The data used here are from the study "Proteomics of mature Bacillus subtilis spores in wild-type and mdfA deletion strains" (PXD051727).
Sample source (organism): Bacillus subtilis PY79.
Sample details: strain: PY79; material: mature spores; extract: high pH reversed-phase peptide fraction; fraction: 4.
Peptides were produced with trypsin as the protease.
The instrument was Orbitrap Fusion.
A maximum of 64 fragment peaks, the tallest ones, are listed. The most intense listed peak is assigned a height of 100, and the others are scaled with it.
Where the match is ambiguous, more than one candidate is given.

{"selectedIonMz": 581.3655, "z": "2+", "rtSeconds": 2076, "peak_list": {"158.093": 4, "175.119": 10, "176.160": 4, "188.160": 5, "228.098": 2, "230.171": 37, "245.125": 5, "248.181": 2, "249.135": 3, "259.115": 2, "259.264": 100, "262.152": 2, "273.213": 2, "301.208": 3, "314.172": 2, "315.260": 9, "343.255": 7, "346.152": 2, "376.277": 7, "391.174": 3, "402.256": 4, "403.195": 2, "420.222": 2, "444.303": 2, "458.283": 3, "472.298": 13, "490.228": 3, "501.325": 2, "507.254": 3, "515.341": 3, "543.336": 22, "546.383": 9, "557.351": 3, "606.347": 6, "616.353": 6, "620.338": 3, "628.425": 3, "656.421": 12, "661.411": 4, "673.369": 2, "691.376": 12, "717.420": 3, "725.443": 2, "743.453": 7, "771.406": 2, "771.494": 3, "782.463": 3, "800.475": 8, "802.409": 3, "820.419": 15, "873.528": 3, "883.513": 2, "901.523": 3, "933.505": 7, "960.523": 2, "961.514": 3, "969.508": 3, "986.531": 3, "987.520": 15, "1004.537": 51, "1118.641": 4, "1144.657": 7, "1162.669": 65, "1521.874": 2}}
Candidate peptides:
* (tmt)-ATVDGLK(tmt): 90%
PTMs: a TMT 6/10/11-plex tag on the N-terminus and a TMT 6/10/11-plex tag on K7
Chemical formula: C46[13C]8H94N10[15N]2O15
Calculated mass: 1160.7171 Da
Mass error: -0.5 ppm
Share of listed intensity explained: 15%
Cleavages seen: 6 of 6
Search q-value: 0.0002
Protein match: D-alanyl-D-alanine carboxypeptidase DacA (dacA, P08750)
Residues: 252-258
Taxon: Bacillus subtilis
Measured neutral mass: 1160.716 Da
Order not shown by the fragments: none
Explained peaks:
- 230.171: whole tag
- 546.383: y3
- 743.453: y5-NH3
- 376.277: y1
- 616.353: b4
- 661.411: y4
- 402.256: b2
- 301.208: b1
- 273.213: a1
- 501.325: b3
- 673.369: b5